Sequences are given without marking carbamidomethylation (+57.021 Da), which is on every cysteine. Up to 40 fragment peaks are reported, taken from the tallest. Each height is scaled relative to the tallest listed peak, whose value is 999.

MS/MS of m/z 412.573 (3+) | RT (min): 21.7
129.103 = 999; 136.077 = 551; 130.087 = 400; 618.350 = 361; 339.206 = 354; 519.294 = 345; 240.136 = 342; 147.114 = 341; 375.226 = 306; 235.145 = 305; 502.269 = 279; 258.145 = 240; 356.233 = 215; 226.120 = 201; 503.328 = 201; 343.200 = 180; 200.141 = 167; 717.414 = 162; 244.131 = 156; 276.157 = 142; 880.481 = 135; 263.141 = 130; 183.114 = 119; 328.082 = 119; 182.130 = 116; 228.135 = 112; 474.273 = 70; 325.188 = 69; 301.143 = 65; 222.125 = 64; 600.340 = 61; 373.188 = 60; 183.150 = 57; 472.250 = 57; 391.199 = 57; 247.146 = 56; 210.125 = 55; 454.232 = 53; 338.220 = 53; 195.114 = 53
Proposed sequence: KQVYVDKVEK, confident
Modifications: none
Chemical formula: C56H94N14O17
Backbone bonds with an ion: 7 of 9
Protein: Angiomotin (AMOT, Q4VCS5)
Residues: 596-605
Peak assignments: y1-H2O 129.103, y1-NH3 130.087, immonium Y 136.077, y1 147.114, internal QV-CO 200.141, internal QV 228.135, internal VY-CO 235.145, b2-NH3 240.136, internal DK 244.131, y2-H2O 258.145, internal VY 263.141, y2 276.157, b3-H2O 338.220, b3-NH3 339.206, internal VDK 343.200, b3 356.233, y3 375.226, internal QVY 391.199, b4-NH3 502.269, y4 503.328, b4 519.294, y5-H2O 600.340, y5 618.350, y6 717.414, y7 880.481

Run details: The analysed material came from Homo sapiens. Enzyme used for proteolysis: trypsin. Which fragmentation method? HCD.